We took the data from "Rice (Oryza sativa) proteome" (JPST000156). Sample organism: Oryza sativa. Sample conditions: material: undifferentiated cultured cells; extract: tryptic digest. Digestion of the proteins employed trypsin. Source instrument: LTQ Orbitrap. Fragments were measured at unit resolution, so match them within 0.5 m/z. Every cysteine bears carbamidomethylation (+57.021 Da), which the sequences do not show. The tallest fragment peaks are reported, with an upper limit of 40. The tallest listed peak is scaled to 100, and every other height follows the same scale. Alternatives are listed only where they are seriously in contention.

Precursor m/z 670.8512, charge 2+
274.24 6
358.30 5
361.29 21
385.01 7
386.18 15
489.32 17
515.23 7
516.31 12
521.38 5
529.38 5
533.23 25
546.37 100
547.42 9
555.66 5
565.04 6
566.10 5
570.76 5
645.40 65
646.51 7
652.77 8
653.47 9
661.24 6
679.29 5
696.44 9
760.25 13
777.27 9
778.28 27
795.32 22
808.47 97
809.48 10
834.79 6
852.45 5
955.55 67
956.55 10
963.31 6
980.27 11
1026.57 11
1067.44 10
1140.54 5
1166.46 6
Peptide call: LSNAFYVGQSVR [99%]
Modified residues: none
Molecular formula: C60H93N17O18
Calculated monoisotopic mass: 1339.6884 Da
Backbone bonds with an ion: 9 of 11
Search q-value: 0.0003
Residues whose order the peaks leave open: L1-S2, V11-R12
Peak assignments: y2 274.24, y3 361.29, y4 489.32, y5 546.37, y6 645.40, y7 808.47, y8 955.55, y9 1026.57, y10 1140.54, y10(2+) 570.76, b4 386.18, b5 533.23, b6 696.44, b7 795.32, b8 852.45, b10 1067.44, y5-17 529.38, b5-18 515.23, b5-17 516.31, b6-17 679.29, a4 358.30, y5 isotope 547.42, y6 isotope 646.51, y7 isotope 809.48, y8 isotope 956.55